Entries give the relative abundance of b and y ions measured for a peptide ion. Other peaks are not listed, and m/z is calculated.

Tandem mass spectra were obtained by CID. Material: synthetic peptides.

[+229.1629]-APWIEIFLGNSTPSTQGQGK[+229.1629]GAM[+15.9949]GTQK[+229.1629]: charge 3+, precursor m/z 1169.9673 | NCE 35
376.276|105 <y(1)>
584.339|105 <b(3)>
662.403|105 <y(4)>
676.392|53 <y(9)++>
697.423|158 <b(4)>
768.932|158 <y(11)++>
809.439|53 <y(5)>
826.466|315 <b(5)>
883.485|105 <y(13)++>
937.497|158 <y(7)>
939.550|315 <b(6)>
975.528|946 <y(15)++>
1026.051|263 <y(16)++>
1069.567|315 <y(17)++>
1086.619|315 <b(7)>
1126.589|210 <y(18)++>
1155.100|473 <y(19)++>
1199.703|368 <b(8)>
1211.642|263 <y(20)++>
1256.724|105 <b(9)>
1285.176|210 <y(21)++>
1286.202|473 <b(20)++>
1341.718|315 <y(22)++>
1350.231|210 <b(22)++>
1351.777|210 <y(9)>
1370.767|158 <b(10)>
1406.239|263 <y(23)++>
1457.799|105 <b(11)>
1462.781|105 <y(24)++>
1502.784|105 <b(25)++>
1536.857|105 <y(11)>
1555.821|53 <y(25)++>
1558.847|263 <b(12)>
1566.813|105 <b(26)++>
1604.347|999 <y(26)++>
1950.048|105 <y(15)>
1972.038|53 <b(16)>

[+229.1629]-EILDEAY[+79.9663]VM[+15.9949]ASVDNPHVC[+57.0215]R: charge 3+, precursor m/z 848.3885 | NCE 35
286.142|110 <y(4)++>
335.150|280 <y(2)>
359.213|85 <b(1)>
391.690|158 <y(6)++>
434.218|244 <y(3)>
449.203|110 <y(7)++>
472.297|85 <b(2)>
498.738|110 <y(8)++>
542.254|110 <y(9)++>
571.277|134 <y(4)>
577.772|171 <y(10)++>
585.381|146 <b(3)>
651.290|219 <y(11)++>
668.330|999 <y(5)>
700.408|792 <b(4)>
782.373|524 <y(6)>
822.339|329 <y(13)++>
829.450|439 <b(5)>
857.857|122 <y(14)++>
897.400|743 <y(7)>
900.488|756 <b(6)>
922.379|195 <y(15)++>
979.892|134 <y(16)++>
996.468|280 <y(8)>
1036.434|110 <y(17)++>
1055.474|341 <b(16)++>
1083.500|500 <y(9)>
1092.976|134 <y(18)++>
1105.008|609 <b(17)++>
1143.517|634 <b(7)>
1154.537|353 <y(10)>
1185.023|183 <b(18)++>
1242.586|475 <b(8)>
1301.573|122 <y(11)>
1389.621|122 <b(9)>
1400.641|49 <y(12)>
1460.658|85 <b(10)>
1761.786|61 <b(13)>
1875.828|24 <b(14)>

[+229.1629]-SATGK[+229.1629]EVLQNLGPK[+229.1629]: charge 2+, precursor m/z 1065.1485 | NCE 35
317.202|30 <b(1)>
376.276|240 <y(1)>
388.239|60 <b(2)>
473.328|739 <y(2)>
489.287|60 <b(3)>
530.350|999 <y(3)>
546.308|20 <b(4)>
566.342|50 <b(7)++>
613.869|20 <y(9)++>
622.884|80 <b(8)++>
643.434|480 <y(4)>
686.914|70 <b(9)++>
743.935|460 <b(10)++>
757.477|529 <y(5)>
792.498|60 <y(10)++>
800.477|170 <b(11)++>
821.009|70 <y(11)++>
828.988|290 <b(12)++>
871.532|250 <y(12)++>
877.514|110 <b(13)++>
885.536|350 <y(6)>
903.566|360 <b(5)>
907.051|330 <y(13)++>
998.620|589 <y(7)>
1032.609|779 <b(6)>
1097.688|380 <y(8)>
1131.677|629 <b(7)>
1226.731|320 <y(9)>
1244.761|669 <b(8)>
1372.820|569 <b(9)>
1486.863|589 <b(10)>
1583.989|80 <y(10)>
1599.947|809 <b(11)>
1641.010|140 <y(11)>
1656.969|589 <b(12)>
1742.058|90 <y(12)>
1754.021|40 <b(13)>
1813.095|60 <y(13)>

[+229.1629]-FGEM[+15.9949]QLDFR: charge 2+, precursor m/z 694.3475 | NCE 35
322.187|999 <y(2)>
563.303|125 <b(3)>
825.392|42 <y(6)>
1066.508|958 <b(7)>

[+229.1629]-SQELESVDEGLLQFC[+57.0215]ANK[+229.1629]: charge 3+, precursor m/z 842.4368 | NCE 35
317.202|10 <b(1)>
376.276|160 <y(1)>
434.731|20 <y(5)++>
490.319|310 <y(2)>
498.760|20 <y(6)++>
555.302|60 <y(7)++>
561.356|200 <y(3)>
574.303|20 <b(3)>
640.355|170 <y(9)++>
687.387|80 <b(4)>
704.876|80 <y(10)++>
721.386|410 <y(4)>
762.390|20 <y(11)++>
811.924|70 <y(12)++>
816.430|140 <b(5)>
855.440|20 <y(13)++>
868.455|430 <y(5)>
903.462|999 <b(6)>
919.961|20 <y(14)++>
996.513|200 <y(6)>
1002.531|280 <b(7)>
1041.025|20 <y(16)++>
1105.054|20 <y(17)++>
1109.598|70 <y(7)>
1117.557|50 <b(8)>
1246.600|90 <b(9)>
1279.703|20 <y(9)>
1303.621|80 <b(10)>
1416.706|140 <b(11)>
1529.790|150 <b(12)>
1657.848|40 <b(13)>
1804.917|10 <b(14)>

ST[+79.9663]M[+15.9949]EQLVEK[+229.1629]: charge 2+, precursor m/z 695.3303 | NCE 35
376.276|440 <y(1)>
416.089|20 <b(3)>
487.790|60 <y(6)++>
505.318|999 <y(2)>
545.131|50 <b(4)>
561.307|90 <y(7)++>
604.387|529 <y(3)>
651.814|150 <y(8)++>
673.190|260 <b(5)>
717.471|240 <y(4)>
786.274|150 <b(6)>
845.529|90 <y(5)>
885.342|210 <b(7)>
974.572|80 <y(6)>
1014.385|110 <b(8)>

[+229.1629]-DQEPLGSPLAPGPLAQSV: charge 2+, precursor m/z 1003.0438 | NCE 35
602.298|50 <b(3)>
614.351|20 <y(6)>
768.425|999 <y(8)>
812.435|50 <b(5)>
839.462|240 <y(9)>
869.457|30 <b(6)>
956.489|260 <b(7)>
1049.599|210 <y(11)>
1136.631|20 <y(12)>
1166.625|230 <b(9)>
1193.652|30 <y(13)>
1237.663|979 <b(10)>
1403.789|30 <y(15)>
1601.874|20 <b(14)>
1672.911|10 <b(15)>

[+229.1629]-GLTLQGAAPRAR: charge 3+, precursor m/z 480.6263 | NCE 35
175.119|127 <y(1)>
246.156|73 <y(2)>
250.159|109 <y(4)++>
285.677|91 <y(5)++>
287.192|91 <b(1)>
321.196|73 <y(6)++>
349.706|236 <y(7)++>
400.276|999 <b(2)>
402.257|73 <y(3)>
413.736|327 <y(8)++>
470.278|327 <y(9)++>
499.310|490 <y(4)>
501.323|672 <b(3)>
520.802|127 <y(10)++>
570.347|254 <y(5)>
577.344|73 <y(11)++>
597.861|363 <b(10)++>
614.407|690 <b(4)>
633.380|454 <b(11)++>
641.384|999 <y(6)>
698.406|309 <y(7)>
742.466|182 <b(5)>
799.488|182 <b(6)>
826.464|91 <y(8)>
870.525|73 <b(7)>
941.562|73 <b(8)>

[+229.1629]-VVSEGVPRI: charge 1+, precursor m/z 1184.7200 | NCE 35
385.256|30 <y(3)>
428.307|180 <b(2)>
515.339|80 <b(3)>
541.346|500 <y(5)>
644.382|150 <b(4)>
670.388|30 <y(6)>
701.403|619 <b(5)>
757.420|40 <y(7)>
800.472|999 <b(6)>
856.489|30 <y(8)>
897.524|40 <b(7)>
1053.625|320 <b(8)>

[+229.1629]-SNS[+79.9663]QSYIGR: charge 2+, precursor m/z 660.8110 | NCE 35
232.140|140 <y(2)>
317.202|120 <b(1)>
345.224|260 <y(3)>
431.245|180 <b(2)>
508.288|390 <y(4)>
595.320|440 <y(5)>
598.244|70 <b(3)>
723.378|999 <y(6)>
726.302|30 <b(4)>
813.334|70 <b(5)>
890.377|60 <y(7)>
976.397|100 <b(6)>
1004.420|30 <y(8)>
1089.482|290 <b(7)>
1146.503|110 <b(8)>

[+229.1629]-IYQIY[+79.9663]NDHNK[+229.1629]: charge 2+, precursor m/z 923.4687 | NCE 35
343.254|140 <b(1)>
376.276|160 <y(1)>
490.319|150 <y(2)>
506.318|170 <b(2)>
606.784|40 <y(7)++>
627.378|999 <y(3)>
634.376|260 <b(3)>
678.813|20 <b(8)++>
735.834|10 <b(9)++>
742.405|80 <y(4)>
747.460|190 <b(4)>
752.345|110 <y(9)++>
856.447|120 <y(5)>
990.490|50 <b(5)>
1099.477|140 <y(6)>
1104.533|70 <b(6)>
1212.561|120 <y(7)>
1219.560|939 <b(7)>
1340.620|10 <y(8)>
1356.619|100 <b(8)>
1470.662|70 <b(9)>
1503.683|200 <y(9)>

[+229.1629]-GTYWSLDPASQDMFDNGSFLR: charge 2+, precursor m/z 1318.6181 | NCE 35
551.303|40 <b(3)>
579.325|10 <y(5)>
693.368|170 <y(6)>
737.382|60 <b(4)>
808.395|20 <y(7)>
824.414|70 <b(5)>
937.498|60 <b(6)>
955.463|20 <y(8)>
1052.525|999 <b(7)>
1086.504|200 <y(9)>
1149.578|20 <b(8)>
1175.526|10 <y(20)++>
1201.531|40 <y(10)>
1220.615|40 <b(9)>
1329.589|10 <y(11)>
1416.621|40 <y(12)>
1435.706|10 <b(11)>
1487.658|10 <y(13)>
1550.732|120 <b(12)>
1584.711|939 <y(14)>
1681.773|30 <b(13)>
1699.738|50 <y(15)>
1812.822|20 <y(16)>
1828.841|20 <b(14)>
1899.854|40 <y(17)>
1943.868|100 <b(15)>

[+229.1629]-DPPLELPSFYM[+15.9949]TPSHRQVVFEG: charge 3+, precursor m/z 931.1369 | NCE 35
345.197|210 <b(1)>
352.150|10 <y(3)>
442.250|20 <b(2)>
486.257|20 <y(8)++>
529.773|20 <y(9)++>
550.287|50 <y(5)>
578.299|80 <y(10)++>
628.823|40 <y(11)++>
652.387|100 <b(4)>
678.346|10 <y(6)>
702.340|40 <y(12)++>
781.429|999 <b(5)>
783.872|90 <y(13)++>
834.447|90 <y(7)>
857.406|120 <y(14)++>
894.513|779 <b(6)>
900.922|290 <y(15)++>
949.449|70 <y(16)++>
971.506|60 <y(8)>
979.482|40 <b(15)++>
991.566|20 <b(7)>
1005.991|80 <y(17)++>
1057.533|70 <b(16)++>
1058.538|50 <y(9)>
1078.598|60 <b(8)>
1121.562|50 <b(17)++>
1127.054|10 <y(19)++>
1155.591|270 <y(10)>
1171.096|110 <b(18)++>
1175.580|10 <y(20)++>
1220.630|80 <b(19)++>
1224.107|330 <y(21)++>
1225.667|440 <b(9)>
1256.638|70 <y(11)>
1294.164|20 <b(20)++>
1388.730|40 <b(10)>
1403.674|30 <y(12)>
1535.765|10 <b(11)>
1566.737|10 <y(13)>
1636.813|20 <b(12)>
1897.890|20 <y(16)>

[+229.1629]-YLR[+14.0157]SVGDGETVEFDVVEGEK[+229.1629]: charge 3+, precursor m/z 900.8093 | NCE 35
338.721|20 <b(3)++>
376.276|210 <y(1)>
382.237|20 <b(4)++>
393.234|30 <b(1)>
395.729|10 <y(5)++>
431.771|20 <b(5)++>
445.263|10 <y(6)++>
460.282|10 <b(6)++>
505.318|90 <y(2)>
506.318|60 <b(2)>
517.795|470 <b(7)++>
546.306|20 <b(8)++>
562.340|609 <y(3)>
576.311|10 <y(8)++>
610.827|150 <b(9)++>
640.832|20 <y(9)++>
661.351|180 <b(10)++>
676.434|30 <b(3)>
690.366|30 <y(10)++>
691.382|569 <y(4)>
710.885|270 <b(11)++>
740.890|10 <y(11)++>
763.466|20 <b(4)>
775.407|679 <b(12)++>
790.451|569 <y(5)>
805.412|50 <y(12)++>
833.922|40 <y(13)++>
848.941|320 <b(13)++>
862.535|80 <b(5)>
889.519|250 <y(6)>
891.436|90 <y(14)++>
906.454|739 <b(14)++>
919.556|20 <b(6)>
955.989|999 <b(15)++>
1004.546|190 <y(7)>
1005.523|779 <b(16)++>
1012.997|10 <y(17)++>
1034.583|150 <b(7)>
1070.044|789 <b(17)++>
1091.605|20 <b(8)>
1098.055|80 <y(18)++>
1151.615|150 <y(8)>
1154.597|60 <y(19)++>
1163.076|50 <b(19)++>
1220.647|50 <b(9)>
1280.657|100 <y(9)>
1321.695|20 <b(10)>
1379.726|20 <y(10)>
1420.763|40 <b(11)>
1480.773|10 <y(11)>
1549.806|30 <b(12)>
1666.837|70 <y(13)>